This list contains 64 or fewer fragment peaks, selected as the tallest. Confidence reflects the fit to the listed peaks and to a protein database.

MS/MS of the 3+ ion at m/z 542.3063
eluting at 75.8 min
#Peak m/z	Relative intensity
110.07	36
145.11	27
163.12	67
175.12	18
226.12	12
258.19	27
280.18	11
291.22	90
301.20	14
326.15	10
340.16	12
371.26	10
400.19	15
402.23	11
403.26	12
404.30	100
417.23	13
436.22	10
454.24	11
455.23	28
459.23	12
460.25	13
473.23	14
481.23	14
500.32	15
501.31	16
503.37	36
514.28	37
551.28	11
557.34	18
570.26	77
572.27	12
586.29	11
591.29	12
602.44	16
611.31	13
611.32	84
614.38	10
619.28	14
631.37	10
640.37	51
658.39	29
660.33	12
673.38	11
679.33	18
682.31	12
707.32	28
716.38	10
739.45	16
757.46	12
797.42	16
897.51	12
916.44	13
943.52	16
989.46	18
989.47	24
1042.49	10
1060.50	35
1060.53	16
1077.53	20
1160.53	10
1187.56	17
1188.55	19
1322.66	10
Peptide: (itraq4)-LIEGTVASVPPQGGR (99%)
PTMs: an iTRAQ 4-plex tag on the N-terminus
Intensity explained: 27%
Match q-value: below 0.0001
Order not shown by the fragments: I2-E3, S8-V9, Q12-G14
Ions assigned: [(175.12, "y1 +R"), (417.23, "y4 +QGG"), (514.28, "y5 +P"), (611.32, "y6 +P"), (797.42, "y8 +SV"), (258.19, "b1 +(itraq4)-L"), (500.32, "b3 +IE"), (557.34, "b4 +G"), (658.39, "b5 +T"), (757.46, "b6 +V"), (400.19, "y4-NH3"), (640.37, "b5-H2O"), (739.45, "b6-H2O"), (897.51, "b8-H2O"), (340.16, "PQGG internal")]

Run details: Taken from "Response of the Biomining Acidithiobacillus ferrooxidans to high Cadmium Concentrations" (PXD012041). Sample from Acidithiobacillus ferrooxidans ATCC 53993. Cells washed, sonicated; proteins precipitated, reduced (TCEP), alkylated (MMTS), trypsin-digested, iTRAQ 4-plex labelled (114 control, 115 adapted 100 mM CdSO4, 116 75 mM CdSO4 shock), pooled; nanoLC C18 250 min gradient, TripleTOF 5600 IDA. Sample conditions: strain: ATCC 53993; material: cells; itraq mix: control (114), adapted to 100 mM CdSO4 (115), 60 min shock in 75 mM CdSO4 (116). For digestion, trypsin was used. Mass spectrometer used: TripleTOF 5600.